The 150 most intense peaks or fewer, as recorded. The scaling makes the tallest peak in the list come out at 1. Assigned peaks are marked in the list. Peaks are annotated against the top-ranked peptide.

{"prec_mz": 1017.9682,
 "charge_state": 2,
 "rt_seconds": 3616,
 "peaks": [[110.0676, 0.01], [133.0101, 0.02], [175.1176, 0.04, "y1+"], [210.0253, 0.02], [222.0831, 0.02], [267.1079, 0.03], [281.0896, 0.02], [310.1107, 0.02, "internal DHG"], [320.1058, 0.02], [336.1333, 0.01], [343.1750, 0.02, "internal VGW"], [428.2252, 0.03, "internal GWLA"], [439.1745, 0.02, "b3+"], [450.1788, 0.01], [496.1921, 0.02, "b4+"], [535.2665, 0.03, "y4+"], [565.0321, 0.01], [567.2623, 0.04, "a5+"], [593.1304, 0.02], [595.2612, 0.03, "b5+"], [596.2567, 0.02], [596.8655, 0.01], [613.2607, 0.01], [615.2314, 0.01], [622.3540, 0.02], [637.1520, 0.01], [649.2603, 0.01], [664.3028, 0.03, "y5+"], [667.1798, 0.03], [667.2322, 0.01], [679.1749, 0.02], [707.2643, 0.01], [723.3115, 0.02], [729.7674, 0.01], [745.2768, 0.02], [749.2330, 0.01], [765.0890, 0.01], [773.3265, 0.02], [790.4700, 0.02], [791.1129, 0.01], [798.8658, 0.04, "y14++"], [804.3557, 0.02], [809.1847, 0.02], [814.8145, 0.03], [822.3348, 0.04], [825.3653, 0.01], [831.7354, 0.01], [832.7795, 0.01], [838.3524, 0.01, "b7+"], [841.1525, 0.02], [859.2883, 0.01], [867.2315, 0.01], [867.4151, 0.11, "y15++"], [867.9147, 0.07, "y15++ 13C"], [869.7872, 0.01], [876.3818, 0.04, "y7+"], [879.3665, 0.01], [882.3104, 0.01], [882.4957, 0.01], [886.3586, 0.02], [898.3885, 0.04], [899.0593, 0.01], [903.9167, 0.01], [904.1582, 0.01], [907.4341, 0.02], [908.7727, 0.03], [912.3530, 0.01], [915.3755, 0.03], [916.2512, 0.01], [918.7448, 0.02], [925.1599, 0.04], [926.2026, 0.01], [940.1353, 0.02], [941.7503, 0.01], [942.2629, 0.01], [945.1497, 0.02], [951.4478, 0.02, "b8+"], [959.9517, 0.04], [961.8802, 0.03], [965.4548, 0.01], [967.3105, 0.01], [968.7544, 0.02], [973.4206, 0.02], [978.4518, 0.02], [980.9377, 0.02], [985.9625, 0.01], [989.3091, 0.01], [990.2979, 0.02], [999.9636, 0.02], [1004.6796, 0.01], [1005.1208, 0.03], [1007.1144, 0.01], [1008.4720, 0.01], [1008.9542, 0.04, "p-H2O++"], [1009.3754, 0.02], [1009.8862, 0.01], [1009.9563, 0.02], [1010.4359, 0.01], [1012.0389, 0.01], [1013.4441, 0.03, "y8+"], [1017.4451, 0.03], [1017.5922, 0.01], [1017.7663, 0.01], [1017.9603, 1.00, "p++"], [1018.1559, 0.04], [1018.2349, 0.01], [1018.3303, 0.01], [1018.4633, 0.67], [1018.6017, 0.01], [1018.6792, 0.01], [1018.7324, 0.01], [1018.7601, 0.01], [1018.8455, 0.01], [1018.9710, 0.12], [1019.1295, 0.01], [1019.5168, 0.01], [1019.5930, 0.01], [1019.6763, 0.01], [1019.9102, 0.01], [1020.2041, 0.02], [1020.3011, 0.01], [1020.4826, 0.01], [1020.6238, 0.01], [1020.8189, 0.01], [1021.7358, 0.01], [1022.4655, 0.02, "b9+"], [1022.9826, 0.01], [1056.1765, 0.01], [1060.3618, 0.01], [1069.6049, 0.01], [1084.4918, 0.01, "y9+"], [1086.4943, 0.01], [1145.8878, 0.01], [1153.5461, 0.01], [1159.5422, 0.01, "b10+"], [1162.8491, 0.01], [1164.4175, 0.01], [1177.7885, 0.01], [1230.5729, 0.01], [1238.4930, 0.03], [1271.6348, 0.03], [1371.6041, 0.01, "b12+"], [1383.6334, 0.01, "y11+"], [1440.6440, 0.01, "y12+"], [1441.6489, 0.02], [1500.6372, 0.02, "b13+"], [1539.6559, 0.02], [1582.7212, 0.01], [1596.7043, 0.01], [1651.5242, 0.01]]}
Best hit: WDHGVGWLAHPDETMQR, probability 99%
Modified residues: none; Precursor mass error: +2.6 ppm; Matched intensity: 40%; Precursor neutral mass: 2033.922 Da

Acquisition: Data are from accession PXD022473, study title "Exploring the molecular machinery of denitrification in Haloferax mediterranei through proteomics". The origin of the sample is Haloferax mediterranei ATCC 33500. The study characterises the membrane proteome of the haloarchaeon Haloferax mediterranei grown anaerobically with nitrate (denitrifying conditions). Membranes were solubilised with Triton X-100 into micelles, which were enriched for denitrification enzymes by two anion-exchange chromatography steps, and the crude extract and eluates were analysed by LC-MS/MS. Conditions of this sample: strain: R-4 (ATCC 33500); material: membrane fraction (detergent micelles); genotype: wild type; treatment: anaerobic with 50 mM nitrate (denitrifying); time: 6 days anaerobic incubation; medium: 20% salt water with 0.5% yeast extract; extract: Triton X-100 solubilised membrane proteins; method: reversed-phase peptide LC, positive ESI QTOF, Auto MS/MS. The enzyme used for digestion was trypsin. The technique used to fragment the peptides was CID.